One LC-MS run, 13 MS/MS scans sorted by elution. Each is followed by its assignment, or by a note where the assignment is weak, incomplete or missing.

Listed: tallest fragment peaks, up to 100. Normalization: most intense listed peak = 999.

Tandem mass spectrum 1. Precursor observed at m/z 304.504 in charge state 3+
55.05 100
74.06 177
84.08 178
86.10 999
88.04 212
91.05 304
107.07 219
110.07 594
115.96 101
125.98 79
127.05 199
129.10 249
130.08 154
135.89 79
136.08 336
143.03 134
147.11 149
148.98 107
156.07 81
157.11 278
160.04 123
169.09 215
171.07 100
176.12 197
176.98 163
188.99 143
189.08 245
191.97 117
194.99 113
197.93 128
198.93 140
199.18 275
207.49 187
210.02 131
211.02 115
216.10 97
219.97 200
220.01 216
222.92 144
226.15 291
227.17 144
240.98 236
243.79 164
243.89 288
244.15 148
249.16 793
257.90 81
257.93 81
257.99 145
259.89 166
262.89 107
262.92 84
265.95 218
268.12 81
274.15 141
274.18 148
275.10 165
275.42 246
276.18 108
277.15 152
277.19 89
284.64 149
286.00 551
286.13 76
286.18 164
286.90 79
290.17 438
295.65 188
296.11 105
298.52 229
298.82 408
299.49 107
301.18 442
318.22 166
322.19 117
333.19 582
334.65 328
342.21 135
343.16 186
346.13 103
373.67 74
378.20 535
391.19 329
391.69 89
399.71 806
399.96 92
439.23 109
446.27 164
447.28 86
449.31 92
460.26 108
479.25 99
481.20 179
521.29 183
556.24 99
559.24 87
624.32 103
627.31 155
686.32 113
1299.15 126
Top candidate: LLHDDK(+43.01)K
Conf.: high
Labelled peaks: 86.10 is imm L/I, 399.71 is y6++, 110.07 is imm H, 301.18 is y2-NH3+, 391.19 is y6-NH3++, 334.65 is y5-NH3++, 199.18 is a2+, 88.04 is imm D, 343.16 is y5++, 74.06 is y1++, 318.22 is y2+, 147.11 is y1+, 227.17 is b2+

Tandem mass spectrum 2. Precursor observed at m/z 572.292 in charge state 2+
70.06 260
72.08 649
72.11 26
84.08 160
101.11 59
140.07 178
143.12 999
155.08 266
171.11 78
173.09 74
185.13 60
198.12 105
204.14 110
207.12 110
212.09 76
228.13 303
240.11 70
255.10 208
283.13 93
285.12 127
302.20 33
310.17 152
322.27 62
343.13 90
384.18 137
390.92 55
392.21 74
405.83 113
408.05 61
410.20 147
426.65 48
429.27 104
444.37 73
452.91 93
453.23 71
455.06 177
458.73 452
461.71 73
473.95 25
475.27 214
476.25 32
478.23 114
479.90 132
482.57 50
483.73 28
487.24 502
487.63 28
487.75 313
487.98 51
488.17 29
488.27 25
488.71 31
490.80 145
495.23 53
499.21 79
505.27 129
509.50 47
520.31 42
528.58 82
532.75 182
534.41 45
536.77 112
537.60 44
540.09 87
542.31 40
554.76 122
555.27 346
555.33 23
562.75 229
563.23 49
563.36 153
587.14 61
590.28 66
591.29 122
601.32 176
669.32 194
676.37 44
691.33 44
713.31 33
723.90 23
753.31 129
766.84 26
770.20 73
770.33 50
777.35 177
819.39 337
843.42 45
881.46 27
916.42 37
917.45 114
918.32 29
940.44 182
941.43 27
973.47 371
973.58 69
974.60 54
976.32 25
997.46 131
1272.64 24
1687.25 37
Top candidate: AVGPGATDRDGK
Conf.: very high
Labelled peaks: 143.12 is a2+, 72.08 is imm V, 487.24 is y10++, 458.73 is y9++, 973.47 is y10+, 819.39 is y8+, 228.13 is b3+, 155.08 is int. GP, 70.06 is imm P, 475.27 is y4+, 669.32 is b8+, 940.44 is b10+, 84.08 is imm K-NH3, 410.20 is y8++, 997.46 is b11+, 478.23 is y10-H2O++, 536.77 is y11++, 204.14 is y2+, 171.11 is b2+, 173.09 is int. AT, 590.28 is y5+, 101.11 is imm K, 691.33 is y6+

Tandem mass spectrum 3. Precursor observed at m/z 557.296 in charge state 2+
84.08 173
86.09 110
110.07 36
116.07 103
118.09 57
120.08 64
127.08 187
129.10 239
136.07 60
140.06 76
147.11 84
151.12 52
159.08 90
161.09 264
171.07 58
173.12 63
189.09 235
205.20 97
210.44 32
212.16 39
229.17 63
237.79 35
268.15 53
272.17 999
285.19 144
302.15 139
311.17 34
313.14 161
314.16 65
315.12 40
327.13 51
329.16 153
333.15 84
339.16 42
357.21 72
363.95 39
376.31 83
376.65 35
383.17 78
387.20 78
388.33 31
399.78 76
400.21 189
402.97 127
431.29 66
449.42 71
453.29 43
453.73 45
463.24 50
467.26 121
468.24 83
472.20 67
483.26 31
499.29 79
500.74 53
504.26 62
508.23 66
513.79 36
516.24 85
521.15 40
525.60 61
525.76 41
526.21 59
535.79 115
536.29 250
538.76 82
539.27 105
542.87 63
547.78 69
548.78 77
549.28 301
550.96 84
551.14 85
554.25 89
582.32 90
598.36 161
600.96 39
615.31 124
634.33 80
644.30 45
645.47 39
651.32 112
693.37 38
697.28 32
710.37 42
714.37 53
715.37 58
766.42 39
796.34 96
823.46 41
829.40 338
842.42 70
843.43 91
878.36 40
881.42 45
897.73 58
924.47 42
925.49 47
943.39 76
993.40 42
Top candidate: IK(+43.01)DVVEDPR
Conf.: moderate
Other contenders: (+43.01)-IKDVVEDPR - very low
Same sequence; the site is what is uncertain.
Labelled peaks, taking the likeliest candidate: 272.17 is y2+, 829.40 is y7+, 400.21 is b3+, 598.36 is b5+, 285.19 is b2+, 615.31 is y5+, 516.24 is y4+, 499.29 is b4+, 387.20 is y3+, 548.78 is parent-NH3++, 842.42 is b7+, 714.37 is y6+, 710.37 is b6-NH3+

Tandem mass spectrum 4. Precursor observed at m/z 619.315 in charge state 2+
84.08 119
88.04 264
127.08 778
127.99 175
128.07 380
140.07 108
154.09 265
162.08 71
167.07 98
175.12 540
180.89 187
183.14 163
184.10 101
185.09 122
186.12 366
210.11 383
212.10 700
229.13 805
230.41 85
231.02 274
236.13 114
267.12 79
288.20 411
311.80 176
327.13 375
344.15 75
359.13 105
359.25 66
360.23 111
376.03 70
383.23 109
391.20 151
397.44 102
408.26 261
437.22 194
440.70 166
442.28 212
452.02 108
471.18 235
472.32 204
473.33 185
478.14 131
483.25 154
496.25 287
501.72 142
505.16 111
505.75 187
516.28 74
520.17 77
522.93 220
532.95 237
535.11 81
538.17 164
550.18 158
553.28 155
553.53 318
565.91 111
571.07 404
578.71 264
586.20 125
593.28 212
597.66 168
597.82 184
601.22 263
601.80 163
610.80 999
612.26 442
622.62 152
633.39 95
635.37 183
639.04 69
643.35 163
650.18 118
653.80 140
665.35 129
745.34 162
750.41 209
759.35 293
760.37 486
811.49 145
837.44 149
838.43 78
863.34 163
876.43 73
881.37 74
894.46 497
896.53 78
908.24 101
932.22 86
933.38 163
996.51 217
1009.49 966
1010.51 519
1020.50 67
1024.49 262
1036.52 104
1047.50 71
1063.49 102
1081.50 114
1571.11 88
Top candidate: GK(+43.01)DGSDYIALR
Conf.: low
Other contenders: (+43.01)-GKDGSDYIALR - very low
Same sequence; the site is what is uncertain.
Labelled peaks, taking the likeliest candidate: 610.80 is parent-NH3++, 1009.49 is y9+, 229.13 is b2+, 212.10 is b2-NH3+, 175.12 is y1+, 894.46 is y8+, 288.20 is y2+, 327.13 is b3-NH3+, 496.25 is y9-H2O++, 88.04 is imm D, 471.18 is b5-NH3+, 750.41 is y6+, 472.32 is y4+, 933.38 is b9-NH3+, 837.44 is y7+, 586.20 is b6-NH3+, 1063.49 is b10+, 344.15 is b3+, 359.25 is y3+

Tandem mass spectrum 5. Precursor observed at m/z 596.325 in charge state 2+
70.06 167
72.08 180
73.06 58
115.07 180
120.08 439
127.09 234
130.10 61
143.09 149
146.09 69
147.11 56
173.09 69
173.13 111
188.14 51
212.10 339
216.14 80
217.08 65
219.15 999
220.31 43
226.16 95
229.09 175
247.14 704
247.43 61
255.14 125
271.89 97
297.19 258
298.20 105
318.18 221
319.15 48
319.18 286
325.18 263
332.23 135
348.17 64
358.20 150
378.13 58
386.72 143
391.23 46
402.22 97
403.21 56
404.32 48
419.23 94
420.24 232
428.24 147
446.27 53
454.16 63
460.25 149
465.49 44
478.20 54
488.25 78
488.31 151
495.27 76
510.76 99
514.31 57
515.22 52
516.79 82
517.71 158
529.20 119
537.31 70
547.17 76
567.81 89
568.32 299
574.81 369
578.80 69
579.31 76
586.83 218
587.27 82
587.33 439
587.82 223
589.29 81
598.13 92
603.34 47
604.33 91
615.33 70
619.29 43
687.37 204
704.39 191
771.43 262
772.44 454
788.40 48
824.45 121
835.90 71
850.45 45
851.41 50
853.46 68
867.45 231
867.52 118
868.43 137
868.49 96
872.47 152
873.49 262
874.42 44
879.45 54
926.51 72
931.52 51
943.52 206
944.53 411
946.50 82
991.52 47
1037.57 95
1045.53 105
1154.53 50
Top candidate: GPGLYTDIGK(+43.01)K
Conf.: moderate
Other contenders: GPGLYTDIGKK(+43.01) - very low
Same sequence; the site is what is uncertain.
Labelled peaks, taking the likeliest candidate: 587.33 is parent-H2O++, 212.10 is b3+, 325.18 is b4+, 297.19 is a4+, 127.09 is a2+, 867.45 is y7+, 587.82 is parent-NH3++, 687.37 is y6-NH3+, 704.39 is y6+, 70.06 is imm P, 488.31 is y4+, 358.20 is y3-NH3+, 460.25 is a5+, 1045.53 is b10+, 510.76 is y9-NH3++, 1037.57 is y9+, 567.81 is y10++, 589.29 is b6+, 488.25 is b5+, 147.11 is y1+, 603.34 is y5+, 874.42 is b9+

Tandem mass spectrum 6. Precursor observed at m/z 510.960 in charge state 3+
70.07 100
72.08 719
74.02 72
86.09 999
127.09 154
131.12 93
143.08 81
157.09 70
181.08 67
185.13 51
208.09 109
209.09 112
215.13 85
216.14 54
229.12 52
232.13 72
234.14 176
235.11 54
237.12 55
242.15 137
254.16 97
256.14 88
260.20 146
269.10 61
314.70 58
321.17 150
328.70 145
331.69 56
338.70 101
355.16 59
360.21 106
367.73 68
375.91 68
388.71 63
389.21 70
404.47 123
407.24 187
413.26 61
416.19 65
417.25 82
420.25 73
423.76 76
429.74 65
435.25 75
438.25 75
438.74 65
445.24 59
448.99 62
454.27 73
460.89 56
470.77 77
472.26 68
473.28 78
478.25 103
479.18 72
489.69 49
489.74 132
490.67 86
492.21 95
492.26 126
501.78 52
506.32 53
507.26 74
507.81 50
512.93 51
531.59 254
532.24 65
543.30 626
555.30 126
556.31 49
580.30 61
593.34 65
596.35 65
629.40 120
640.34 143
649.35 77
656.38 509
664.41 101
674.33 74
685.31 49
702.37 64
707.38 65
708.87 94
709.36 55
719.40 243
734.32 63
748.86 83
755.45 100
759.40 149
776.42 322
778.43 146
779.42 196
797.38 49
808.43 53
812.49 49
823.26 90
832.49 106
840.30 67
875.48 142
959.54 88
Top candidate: RPFAAIVGGAK(+43.01)VSSK
Conf.: high
Labelled peaks: 86.09 is imm L/I, 72.08 is imm V, 543.30 is b5+, 656.38 is b6+, 776.42 is y8+, 719.40 is y7+, 234.14 is y2+, 321.17 is y3+, 759.40 is y8-NH3+, 328.70 is b6++, 875.48 is y9+, 360.21 is y7++, 70.07 is imm P, 755.45 is b7+, 254.16 is b2+, 143.08 is int. AA, 470.77 is b10++, 438.25 is y9++, 435.25 is b9++, 420.25 is y4+, 472.26 is b4+, 429.74 is y9-NH3++, 702.37 is y7-NH3+, 388.71 is y8++, 445.24 is int. K(+43.01)VSS, 331.69 is y6++, 556.31 is b11++, 812.49 is b8+

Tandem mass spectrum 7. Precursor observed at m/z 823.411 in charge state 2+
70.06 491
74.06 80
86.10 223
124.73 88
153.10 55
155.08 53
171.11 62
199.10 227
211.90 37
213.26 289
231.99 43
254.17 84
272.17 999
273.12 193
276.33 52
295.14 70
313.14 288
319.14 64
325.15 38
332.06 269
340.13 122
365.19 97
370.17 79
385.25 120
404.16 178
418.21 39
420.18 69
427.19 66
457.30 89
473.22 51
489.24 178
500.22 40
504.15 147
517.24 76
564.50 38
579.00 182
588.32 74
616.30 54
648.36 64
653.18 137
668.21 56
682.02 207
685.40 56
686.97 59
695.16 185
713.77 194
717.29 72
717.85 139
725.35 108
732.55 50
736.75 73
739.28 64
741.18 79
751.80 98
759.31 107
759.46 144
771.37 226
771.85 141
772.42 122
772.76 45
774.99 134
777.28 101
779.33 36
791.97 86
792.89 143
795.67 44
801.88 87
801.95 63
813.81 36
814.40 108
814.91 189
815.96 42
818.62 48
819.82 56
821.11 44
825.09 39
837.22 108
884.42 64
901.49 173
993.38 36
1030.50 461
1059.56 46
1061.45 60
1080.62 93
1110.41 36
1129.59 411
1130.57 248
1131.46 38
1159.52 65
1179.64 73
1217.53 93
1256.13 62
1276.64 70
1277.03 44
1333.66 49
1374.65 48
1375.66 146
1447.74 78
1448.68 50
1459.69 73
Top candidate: PTNGFVEESQTAIPR
Conf.: very high
Labelled peaks: 272.17 is y2+, 70.06 is imm P, 1030.50 is y9+, 1129.59 is y10+, 313.14 is b3+, 199.10 is b2+, 86.10 is imm L/I, 273.12 is int. TNG, 814.91 is parent-NH3++, 489.24 is a5+, 901.49 is y8+, 772.42 is y7+, 385.25 is y3+, 814.40 is parent-H2O++, 74.06 is imm T, 370.17 is b4+, 1447.74 is y13+, 517.24 is b5+, 295.14 is b3-H2O+, 1276.64 is y11+, 319.14 is int. NGF, 171.11 is a2+, 685.40 is y6+, 616.30 is b6+, 1333.66 is y12+, 1374.65 is b13+, 500.22 is b5-NH3+

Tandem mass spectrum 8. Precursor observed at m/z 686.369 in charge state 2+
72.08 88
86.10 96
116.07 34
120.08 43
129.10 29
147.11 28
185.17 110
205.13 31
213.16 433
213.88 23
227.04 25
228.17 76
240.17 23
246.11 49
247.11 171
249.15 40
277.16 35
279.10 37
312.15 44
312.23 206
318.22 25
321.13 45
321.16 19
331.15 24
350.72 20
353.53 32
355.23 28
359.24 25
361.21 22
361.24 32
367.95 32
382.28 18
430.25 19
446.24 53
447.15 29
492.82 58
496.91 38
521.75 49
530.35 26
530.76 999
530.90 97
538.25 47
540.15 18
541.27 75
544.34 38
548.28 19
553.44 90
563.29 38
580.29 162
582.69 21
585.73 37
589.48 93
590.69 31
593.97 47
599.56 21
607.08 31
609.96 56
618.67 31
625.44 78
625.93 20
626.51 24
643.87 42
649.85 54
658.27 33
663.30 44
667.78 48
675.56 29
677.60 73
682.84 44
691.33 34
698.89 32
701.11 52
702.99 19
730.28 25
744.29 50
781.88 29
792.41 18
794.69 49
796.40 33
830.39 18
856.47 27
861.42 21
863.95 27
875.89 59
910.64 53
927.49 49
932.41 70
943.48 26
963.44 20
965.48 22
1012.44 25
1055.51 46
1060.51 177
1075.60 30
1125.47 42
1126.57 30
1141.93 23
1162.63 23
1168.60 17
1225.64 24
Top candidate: LVVPN(+0.98)GSC(+57.02)GGIIGK
Conf.: high
Labelled peaks: 530.76 is y11++, 213.16 is b2+, 312.23 is b3+, 1060.51 is y11+, 580.29 is y12++, 185.17 is a2+, 86.10 is imm L/I, 72.08 is imm V, 521.75 is y11-H2O++, 1055.51 is b11+, 312.15 is int. VPN(+0.98), 544.34 is y6+, 129.10 is y1-H2O+, 147.11 is y1+, 1225.64 is b13+, 963.44 is y10+, 1168.60 is b12+

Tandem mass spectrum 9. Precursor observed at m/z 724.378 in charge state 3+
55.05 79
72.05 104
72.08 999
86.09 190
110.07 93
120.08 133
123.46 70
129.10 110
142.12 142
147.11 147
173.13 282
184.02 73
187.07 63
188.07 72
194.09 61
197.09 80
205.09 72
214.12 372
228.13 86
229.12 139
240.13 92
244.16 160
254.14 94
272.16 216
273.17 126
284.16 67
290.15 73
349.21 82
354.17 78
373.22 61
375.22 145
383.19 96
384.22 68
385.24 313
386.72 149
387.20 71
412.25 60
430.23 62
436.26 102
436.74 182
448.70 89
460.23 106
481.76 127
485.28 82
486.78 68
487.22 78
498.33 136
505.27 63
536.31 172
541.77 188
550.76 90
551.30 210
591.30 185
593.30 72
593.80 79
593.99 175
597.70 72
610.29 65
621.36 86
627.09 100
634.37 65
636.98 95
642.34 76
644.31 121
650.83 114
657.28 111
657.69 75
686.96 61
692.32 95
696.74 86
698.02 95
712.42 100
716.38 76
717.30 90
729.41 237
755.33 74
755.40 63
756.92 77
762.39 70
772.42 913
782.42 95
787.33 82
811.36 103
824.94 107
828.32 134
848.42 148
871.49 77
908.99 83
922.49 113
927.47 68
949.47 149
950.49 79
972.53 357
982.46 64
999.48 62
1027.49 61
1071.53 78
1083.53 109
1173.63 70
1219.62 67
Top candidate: unassigned

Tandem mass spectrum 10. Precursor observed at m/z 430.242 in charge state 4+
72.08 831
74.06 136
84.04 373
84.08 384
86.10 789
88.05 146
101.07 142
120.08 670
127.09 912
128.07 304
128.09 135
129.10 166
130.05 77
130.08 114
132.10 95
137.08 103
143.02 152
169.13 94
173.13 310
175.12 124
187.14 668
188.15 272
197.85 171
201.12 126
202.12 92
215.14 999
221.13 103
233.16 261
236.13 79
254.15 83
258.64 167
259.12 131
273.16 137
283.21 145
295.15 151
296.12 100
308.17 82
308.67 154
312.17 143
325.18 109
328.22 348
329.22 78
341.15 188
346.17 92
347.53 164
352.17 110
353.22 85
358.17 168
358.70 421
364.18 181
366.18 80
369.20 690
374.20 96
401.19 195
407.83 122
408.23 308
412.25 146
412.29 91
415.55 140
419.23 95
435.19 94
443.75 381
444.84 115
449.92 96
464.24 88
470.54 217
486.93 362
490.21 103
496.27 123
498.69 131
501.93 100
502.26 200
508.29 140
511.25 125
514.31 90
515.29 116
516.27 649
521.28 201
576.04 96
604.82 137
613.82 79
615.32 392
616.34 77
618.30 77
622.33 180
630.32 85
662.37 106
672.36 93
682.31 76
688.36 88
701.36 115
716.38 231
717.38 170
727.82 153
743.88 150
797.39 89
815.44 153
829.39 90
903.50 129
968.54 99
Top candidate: TLLFGEK(+43.01)AVTVFGHR
Conf.: high
Labelled peaks: 215.14 is b2+, 72.08 is imm V, 86.10 is imm L/I, 369.20 is y3+, 120.08 is imm F, 187.14 is a2+, 516.27 is y4+, 358.70 is y6++, 615.32 is y5+, 443.75 is y8++, 84.04 is imm E-H2O, 328.22 is b3+, 408.23 is y7++, 716.38 is y6+, 622.33 is y11++, 358.17 is int. GEK(+43.01), 258.64 is y4++, 815.44 is y7+, 295.15 is y2-NH3+, 743.88 is y13-NH3++, 312.17 is y2+, 74.06 is a1+, 903.50 is b8+, 175.12 is y1+, 352.17 is y3-NH3+, 501.93 is y13+++, 514.31 is b5-H2O+, 464.24 is y12+++, 308.17 is y5++, 613.82 is y11-NH3++

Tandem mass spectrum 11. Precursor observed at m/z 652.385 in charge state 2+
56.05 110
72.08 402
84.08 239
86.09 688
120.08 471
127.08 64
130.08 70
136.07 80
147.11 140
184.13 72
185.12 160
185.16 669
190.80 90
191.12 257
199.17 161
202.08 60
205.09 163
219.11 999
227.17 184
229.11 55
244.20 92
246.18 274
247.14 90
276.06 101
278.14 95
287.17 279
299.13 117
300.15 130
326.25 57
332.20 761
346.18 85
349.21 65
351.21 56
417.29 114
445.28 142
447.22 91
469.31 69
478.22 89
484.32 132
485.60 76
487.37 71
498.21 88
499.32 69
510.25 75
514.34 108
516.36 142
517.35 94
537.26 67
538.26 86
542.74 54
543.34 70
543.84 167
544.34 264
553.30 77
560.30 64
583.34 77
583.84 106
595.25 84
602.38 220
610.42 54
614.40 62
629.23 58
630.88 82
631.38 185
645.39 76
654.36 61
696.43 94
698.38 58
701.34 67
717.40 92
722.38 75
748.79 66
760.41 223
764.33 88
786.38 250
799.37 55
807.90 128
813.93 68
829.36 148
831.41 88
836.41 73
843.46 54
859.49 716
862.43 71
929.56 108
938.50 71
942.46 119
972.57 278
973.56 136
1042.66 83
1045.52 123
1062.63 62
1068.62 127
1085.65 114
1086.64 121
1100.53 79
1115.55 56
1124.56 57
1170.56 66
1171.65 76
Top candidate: FALLVDDLK(+43.01)VK
Conf.: high
Labelled peaks: 219.11 is b2+, 332.20 is b3+, 859.49 is y7+, 86.09 is imm L/I, 72.08 is imm V, 972.57 is y8+, 246.18 is y2+, 544.34 is b5+, 191.12 is a2+, 84.08 is imm K-NH3, 760.41 is y6+, 516.36 is a5+, 445.28 is b4+, 147.11 is y1+, 1068.62 is y9-NH3+, 1086.64 is y9+ isotope, 417.29 is y3+, 1085.65 is y9+, 645.39 is y5+, 130.08 is y1-NH3+, 543.34 is y9++

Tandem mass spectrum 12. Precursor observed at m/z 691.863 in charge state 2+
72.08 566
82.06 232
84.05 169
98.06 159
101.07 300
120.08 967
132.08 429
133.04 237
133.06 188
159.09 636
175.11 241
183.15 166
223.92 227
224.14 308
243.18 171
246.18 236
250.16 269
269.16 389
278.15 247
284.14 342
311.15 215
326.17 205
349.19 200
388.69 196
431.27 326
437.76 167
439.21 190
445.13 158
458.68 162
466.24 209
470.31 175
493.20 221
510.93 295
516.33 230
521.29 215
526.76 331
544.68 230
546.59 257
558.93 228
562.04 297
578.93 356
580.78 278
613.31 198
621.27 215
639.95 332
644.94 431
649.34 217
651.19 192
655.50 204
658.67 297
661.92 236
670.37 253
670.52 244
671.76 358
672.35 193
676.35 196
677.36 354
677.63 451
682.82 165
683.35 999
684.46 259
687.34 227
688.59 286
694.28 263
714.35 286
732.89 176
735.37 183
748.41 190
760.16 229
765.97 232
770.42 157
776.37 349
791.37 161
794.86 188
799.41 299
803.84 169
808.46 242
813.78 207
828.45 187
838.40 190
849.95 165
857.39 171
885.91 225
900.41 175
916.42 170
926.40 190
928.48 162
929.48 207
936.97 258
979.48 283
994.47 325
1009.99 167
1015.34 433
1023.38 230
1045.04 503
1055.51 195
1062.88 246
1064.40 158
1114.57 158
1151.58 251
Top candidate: no reliable match

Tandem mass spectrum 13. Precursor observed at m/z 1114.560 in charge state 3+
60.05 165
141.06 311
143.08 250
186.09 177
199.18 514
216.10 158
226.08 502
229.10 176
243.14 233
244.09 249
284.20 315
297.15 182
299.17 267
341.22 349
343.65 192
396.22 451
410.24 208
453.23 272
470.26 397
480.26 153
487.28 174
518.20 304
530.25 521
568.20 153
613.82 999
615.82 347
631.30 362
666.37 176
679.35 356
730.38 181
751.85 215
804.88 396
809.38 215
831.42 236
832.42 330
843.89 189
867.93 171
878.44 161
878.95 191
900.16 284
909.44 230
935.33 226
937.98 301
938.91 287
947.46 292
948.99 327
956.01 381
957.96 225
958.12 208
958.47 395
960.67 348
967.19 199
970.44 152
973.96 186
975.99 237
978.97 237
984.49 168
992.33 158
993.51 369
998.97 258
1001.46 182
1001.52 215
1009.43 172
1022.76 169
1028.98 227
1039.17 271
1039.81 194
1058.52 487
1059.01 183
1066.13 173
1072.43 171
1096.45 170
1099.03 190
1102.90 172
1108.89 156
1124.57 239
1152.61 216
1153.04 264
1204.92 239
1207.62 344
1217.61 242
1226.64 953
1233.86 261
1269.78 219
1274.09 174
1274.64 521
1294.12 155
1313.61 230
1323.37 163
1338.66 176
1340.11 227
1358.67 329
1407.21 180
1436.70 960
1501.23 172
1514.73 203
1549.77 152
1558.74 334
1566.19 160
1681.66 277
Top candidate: LINEPVEGGEGNLLGQLSAAMPQAVTVTPEER with a sodium ion in place of a proton (+21.982 Da) (unlocalised)
Conf.: low
Labelled peaks: 613.82 is y11++, 1436.70 is y28++, 1226.64 is y11+, 530.25 is y4+, 199.18 is a2+, 396.22 is int. PQAV, 470.26 is b4+, 631.30 is y5+, 679.35 is y12++, 341.22 is b3+, 284.20 is int. LLG, 453.23 is b4-NH3+, 1039.17 is y30+++, 299.17 is int. LGQ, 244.09 is int. GGE, 831.42 is y7+, 1001.52 is y9+, 1514.73 is b15+, 730.38 is y6+, 666.37 is b6+, 1338.66 is y26++, 1501.23 is y29++, 984.49 is y9-NH3+, 1108.89 is parent-NH3+++

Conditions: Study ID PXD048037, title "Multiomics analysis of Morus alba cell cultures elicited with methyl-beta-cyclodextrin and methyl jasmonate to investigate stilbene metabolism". The sample comes from Morus alba. Experimental condition: material: suspension culture cells; extract: total protein, phenol extraction, tryptic digest. The peptides come from proteins digested with trypsin. Fragmentation was carried out by CID, with 6550 iFunnel Q-TOF LC/MS as the instrument.